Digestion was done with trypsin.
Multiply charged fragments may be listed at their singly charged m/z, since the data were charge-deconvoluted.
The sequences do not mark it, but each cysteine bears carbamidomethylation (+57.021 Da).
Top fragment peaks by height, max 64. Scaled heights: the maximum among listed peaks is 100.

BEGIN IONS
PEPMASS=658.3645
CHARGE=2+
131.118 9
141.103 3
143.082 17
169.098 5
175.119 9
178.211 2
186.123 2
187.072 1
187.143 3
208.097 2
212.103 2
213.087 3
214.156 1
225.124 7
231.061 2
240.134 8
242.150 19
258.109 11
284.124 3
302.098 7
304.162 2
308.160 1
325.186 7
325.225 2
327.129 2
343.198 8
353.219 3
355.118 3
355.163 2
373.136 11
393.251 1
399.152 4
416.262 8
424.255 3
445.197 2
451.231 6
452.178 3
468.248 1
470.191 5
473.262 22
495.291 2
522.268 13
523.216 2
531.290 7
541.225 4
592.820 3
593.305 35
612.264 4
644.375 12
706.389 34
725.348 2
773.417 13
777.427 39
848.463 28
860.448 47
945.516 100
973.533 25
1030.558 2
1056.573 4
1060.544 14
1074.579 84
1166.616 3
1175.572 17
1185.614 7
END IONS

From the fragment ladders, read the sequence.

Charge 2+ and m/z 658.3645 put the neutral mass of the precursor at 1314.714 Da.

y-ion series, C-terminus onward, starting at 19.018 (water plus a proton):
y1 175.119: +156.101 = R
y3 416.262: +241.143 = tentatively L/I + Q, order unknown
y4 531.290: +115.028 = D
y5 644.375: +113.085 = L/I
y6 773.417: +129.042 = E
y7 860.448: +87.031 = S
y8 973.533: +113.085 = L/I
y9 1074.579: +101.046 = T
The gap from the last y ion to the whole peptide (MH+) is 241.14, which corresponds to tentatively L/I + Q, order unknown

b series, N-terminal residue first, counted from a proton (1.007):
b2 242.150: +241.143 = tentatively L/I + Q, order unknown
b3 343.198: +101.048 = T

That gives [gap 241.143]TLSELD[gap 241.143]R; these steps do not settle the rest. Read L as L or I.

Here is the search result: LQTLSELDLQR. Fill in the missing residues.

LQ accounts for the 241.143 gap (calc. 241.143).
LQ accounts for the 241.143 gap (calc. 241.143).
Its calculated mass is 1314.714 Da, and the precursor gives 1314.714.

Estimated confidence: secure, 99%
Fragment annotation: 1074.579 [y9], 860.448 [y7], 593.305 [y10-NH3^2], 973.533 [y8], 242.150 [b2], 773.417 [y6], 644.375 [y5], 175.119 [y1], 416.262 [y3], 343.198 [b3], 325.186 [b3-H2O], 531.290 [y4], 1185.614 [y10-NH3], 225.124 [b2-NH3], 1056.573 [y9-H2O], 592.820 [y10-H2O^2], 445.197 [SELD internal], 214.156 [a2]